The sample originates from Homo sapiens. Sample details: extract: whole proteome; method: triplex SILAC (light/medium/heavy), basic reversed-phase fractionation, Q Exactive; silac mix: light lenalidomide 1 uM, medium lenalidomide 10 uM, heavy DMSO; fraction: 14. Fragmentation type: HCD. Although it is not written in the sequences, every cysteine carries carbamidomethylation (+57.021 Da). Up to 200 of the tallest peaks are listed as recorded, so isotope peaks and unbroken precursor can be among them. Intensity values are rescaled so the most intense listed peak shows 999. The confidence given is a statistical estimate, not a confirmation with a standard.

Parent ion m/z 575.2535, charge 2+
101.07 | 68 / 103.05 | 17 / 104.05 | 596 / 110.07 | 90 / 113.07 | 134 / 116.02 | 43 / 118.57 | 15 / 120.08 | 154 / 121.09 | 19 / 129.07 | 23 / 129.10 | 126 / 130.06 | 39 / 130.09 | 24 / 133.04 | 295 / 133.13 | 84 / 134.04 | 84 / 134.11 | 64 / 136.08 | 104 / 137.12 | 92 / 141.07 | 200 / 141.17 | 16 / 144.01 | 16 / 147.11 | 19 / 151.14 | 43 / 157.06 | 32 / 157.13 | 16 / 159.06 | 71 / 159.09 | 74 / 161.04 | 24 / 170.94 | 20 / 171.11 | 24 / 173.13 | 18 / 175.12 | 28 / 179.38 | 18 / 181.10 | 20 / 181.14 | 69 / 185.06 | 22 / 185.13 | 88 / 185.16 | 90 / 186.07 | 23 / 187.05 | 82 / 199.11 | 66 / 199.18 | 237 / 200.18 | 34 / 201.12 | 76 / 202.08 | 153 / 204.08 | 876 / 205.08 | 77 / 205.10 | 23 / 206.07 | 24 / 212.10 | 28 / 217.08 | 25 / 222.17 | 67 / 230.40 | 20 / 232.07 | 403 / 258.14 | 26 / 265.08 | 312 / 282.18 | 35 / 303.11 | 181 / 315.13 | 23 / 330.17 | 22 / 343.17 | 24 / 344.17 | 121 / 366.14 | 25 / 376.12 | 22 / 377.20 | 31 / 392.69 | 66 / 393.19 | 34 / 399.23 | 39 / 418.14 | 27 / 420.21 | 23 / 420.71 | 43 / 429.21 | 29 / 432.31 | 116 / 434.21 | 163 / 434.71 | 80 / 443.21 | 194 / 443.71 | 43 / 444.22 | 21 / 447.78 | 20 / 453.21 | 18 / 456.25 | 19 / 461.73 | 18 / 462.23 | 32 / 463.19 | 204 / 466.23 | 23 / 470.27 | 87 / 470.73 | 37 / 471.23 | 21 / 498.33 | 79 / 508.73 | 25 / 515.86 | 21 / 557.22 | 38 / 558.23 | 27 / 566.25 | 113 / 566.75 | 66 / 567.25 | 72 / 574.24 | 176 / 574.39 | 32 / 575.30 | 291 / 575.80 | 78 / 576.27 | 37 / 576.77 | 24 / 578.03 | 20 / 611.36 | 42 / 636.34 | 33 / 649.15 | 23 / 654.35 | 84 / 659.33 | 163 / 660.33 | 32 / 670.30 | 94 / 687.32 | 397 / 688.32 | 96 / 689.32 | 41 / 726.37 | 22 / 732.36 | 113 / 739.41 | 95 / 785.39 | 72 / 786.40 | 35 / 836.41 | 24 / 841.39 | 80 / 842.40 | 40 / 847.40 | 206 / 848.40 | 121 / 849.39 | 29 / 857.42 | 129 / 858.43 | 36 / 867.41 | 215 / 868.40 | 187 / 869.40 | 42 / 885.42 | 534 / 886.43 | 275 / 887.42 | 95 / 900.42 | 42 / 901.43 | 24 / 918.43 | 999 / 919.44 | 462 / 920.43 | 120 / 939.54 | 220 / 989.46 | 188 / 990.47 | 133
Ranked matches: {"CAADRLPTMD": "firm"}
Modified residues: only the fixed ones
Formula: C45H76N14O17S2
Theoretical neutral mass: 1148.4954 Da
Intensity explained: 61%
Bonds covered: 8 of 9
Protein match: Formylglycine-generating enzyme (SUMF1, Q8NBK3)
Location: 365-374
Measured neutral mass: 1148.492 Da
Order not shown by the fragments: R5-L6
Peak identities:
imm M 104.05
a1 133.04
a1 isotope 134.04
int. PT-CO 171.11
int. PT-H2O 181.10
int. PT 199.11
a2 204.08
a2 isotope 205.08
b2 232.07
y2 265.08
b3 303.11
int. ADR 343.17
b6++ 344.17
y3 366.14
b7++ 392.69
b7++ isotope 393.19
b4 418.14
b8-H2O++ 434.21
b8-H2O++ isotope 434.71
b8++ 443.21
b8++ isotope 443.71
b8++ 2nd isotope 444.22
int. ADRL 456.25
y4 463.19
b9++ 508.73
precursor-H2O++ 566.25
a6 659.33
b6-NH3 670.30
b6 687.32
b6 isotope 688.32
y6 732.36
y7 847.40
y7 isotope 848.40
y7 2nd isotope 849.39
a8 857.42
a8 isotope 858.43
b8-H2O 867.41
b8-NH3 868.40
b8-NH3 isotope 869.40
b8 885.42
b8 isotope 886.43
y8-H2O 900.42
y8-H2O isotope 901.43
y8 918.43
y8 isotope 919.44
y9 989.46
y9 isotope 990.47